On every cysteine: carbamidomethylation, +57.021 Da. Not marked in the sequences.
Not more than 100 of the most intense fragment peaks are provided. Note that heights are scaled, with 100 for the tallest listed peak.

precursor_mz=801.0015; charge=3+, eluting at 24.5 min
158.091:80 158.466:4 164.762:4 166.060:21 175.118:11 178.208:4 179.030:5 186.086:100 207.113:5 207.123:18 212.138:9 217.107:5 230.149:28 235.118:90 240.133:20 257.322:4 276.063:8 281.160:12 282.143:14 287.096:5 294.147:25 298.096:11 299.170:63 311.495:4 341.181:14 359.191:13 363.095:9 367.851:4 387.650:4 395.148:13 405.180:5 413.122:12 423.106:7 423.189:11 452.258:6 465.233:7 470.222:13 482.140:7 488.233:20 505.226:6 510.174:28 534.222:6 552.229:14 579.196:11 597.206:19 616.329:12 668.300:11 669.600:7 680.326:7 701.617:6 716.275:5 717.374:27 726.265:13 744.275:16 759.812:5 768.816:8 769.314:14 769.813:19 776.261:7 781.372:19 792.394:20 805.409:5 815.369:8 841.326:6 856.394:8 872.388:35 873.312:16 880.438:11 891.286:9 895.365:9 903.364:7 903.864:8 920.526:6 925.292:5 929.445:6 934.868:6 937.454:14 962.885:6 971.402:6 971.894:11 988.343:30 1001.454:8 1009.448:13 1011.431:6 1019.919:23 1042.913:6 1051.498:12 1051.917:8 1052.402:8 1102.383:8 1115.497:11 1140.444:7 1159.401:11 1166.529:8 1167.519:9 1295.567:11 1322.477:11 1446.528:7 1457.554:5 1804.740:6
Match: NAIPHCDSFEDNGYTKEEM[Oxidation]K 0.99
Modified residues: oxidation on M19 | Elemental formula: C100H149N27O38S2 | Cleavages seen: 12 of 19 | Source protein: Aspartate-semialdehyde dehydrogenase (asd, A5FKA9) | Protein's organism: Flavobacterium johnsoniae
Assignments:
y2 294.147
y3 423.189
y4 552.229
y5 680.326
y6 781.372
y8 1001.454
y9 1115.497
y15(2+) 934.868
y17(2+) 1051.917
y17(3+) 701.617
b2 186.086
b3 299.170
b8 895.365
b13 1457.554
y2-CH4SO 230.149
y3-CH4SO 359.191
y3-H2O 405.180
y4-CH4SO 488.233
y4-H2O 534.222
y5-CH4SO 616.329
y6-CH4SO 717.374
y7-CH4SO 880.438
y8-CH4SO 937.454
y9-CH4SO 1051.498
y10-CH4SO 1166.529
y11-CH4SO 1295.567
y17-CH4SO(2+) 1019.919
y17-H2O(2+) 1042.913
b3-H2O 281.160
b3-NH3 282.143
a2 158.091
int. DNG 287.096
int. CDS 363.095
int. PHC 395.148
int. HCD 413.122
int. PHCD 510.174
int. PHCDS 597.206
int. PHCDSF 744.275

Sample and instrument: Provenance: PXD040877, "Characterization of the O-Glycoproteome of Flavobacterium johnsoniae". This one is from Flavobacterium johnsoniae UW101. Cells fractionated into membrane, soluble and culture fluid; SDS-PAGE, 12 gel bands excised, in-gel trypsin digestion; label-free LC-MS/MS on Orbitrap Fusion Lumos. Sample conditions: strain: UW101; material: soluble fraction; extract: SDS-PAGE gel bands, trypsin digest. The protease used was trypsin. Run on Orbitrap Fusion Lumos.